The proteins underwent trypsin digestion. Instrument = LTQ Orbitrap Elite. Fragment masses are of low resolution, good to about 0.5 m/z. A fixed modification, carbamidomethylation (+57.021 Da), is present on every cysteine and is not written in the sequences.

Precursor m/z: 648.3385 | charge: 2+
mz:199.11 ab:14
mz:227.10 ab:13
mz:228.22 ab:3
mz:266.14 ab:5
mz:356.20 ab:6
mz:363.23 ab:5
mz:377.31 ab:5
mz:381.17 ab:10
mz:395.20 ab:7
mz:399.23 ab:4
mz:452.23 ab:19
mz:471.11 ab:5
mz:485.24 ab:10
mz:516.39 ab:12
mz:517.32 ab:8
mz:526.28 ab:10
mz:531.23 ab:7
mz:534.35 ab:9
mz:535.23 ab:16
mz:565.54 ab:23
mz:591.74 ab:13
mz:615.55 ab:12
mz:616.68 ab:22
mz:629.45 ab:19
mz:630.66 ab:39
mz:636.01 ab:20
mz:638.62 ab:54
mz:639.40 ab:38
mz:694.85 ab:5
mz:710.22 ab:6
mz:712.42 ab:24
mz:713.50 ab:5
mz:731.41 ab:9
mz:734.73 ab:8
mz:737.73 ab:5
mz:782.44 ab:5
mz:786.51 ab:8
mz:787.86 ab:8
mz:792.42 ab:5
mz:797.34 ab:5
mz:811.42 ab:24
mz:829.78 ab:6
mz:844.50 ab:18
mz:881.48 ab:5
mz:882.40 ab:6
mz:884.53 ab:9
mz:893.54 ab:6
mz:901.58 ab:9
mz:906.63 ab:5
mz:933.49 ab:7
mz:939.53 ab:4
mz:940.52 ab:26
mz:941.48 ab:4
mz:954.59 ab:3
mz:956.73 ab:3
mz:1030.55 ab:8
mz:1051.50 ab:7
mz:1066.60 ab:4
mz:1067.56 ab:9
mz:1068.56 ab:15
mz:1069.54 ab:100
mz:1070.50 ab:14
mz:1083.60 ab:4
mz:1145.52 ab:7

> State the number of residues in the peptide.
11 amino acid residues.

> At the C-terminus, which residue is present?
Lysine [K].

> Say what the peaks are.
{"y9+": 1069.54, "y8+": 940.52, "y7+": 811.42, "y6+": 712.42, "y4+": 452.23, "b7+": 844.50, "y9++": 535.23, "a2+": 199.11, "y9+ M+1": 1070.50, "b2+": 227.10, "y10++": 591.74, "y9-H2O++": 526.28, "b4+": 485.24, "b8+": 901.58, "b6+": 731.41, "b9+": 1030.55, "y3+": 395.20, "y9-H2O+": 1051.50, "b10+": 1145.52, "b3+": 356.20, "y2+": 266.14, "y3-H2O+": 377.31, "y8+ M+1": 941.48}

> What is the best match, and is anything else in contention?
{"LIEEVM(ox)IGEDK(+4)": 0.99}

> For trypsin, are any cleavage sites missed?
No, none.

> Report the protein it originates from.
T-complex protein 1 subunit beta (CCT2, P78371), residues 348 to 358.